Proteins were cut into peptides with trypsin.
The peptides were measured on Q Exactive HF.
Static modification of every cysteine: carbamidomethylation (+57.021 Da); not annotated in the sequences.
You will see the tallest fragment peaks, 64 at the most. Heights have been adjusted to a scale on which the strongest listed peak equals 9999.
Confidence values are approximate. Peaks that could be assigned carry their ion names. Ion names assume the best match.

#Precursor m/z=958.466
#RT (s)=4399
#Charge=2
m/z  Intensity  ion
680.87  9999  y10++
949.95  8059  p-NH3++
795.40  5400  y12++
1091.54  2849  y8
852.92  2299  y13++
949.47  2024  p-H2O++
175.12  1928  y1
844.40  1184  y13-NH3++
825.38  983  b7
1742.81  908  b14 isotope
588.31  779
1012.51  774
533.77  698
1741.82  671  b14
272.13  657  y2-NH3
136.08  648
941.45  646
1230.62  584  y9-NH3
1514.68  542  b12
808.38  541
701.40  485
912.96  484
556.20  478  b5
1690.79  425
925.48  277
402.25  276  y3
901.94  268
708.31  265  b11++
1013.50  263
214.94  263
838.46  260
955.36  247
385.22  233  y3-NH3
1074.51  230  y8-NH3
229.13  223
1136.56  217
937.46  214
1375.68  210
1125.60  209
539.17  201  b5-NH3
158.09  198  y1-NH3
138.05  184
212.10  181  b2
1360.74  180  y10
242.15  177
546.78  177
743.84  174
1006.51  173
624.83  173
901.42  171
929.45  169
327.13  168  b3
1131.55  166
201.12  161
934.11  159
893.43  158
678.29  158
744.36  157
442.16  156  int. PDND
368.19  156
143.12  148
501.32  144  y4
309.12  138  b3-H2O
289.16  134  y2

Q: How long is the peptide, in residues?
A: 15 amino acid residues.

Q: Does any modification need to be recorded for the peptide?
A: Negative.

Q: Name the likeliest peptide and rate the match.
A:
1. NPDNDIRPWCFVLNR | 99%

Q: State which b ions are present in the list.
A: b2, b3, b5, b7, b11, b12 and b14.

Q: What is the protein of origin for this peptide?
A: Coagulation factor XII (F12, P00748), residues 268 to 282.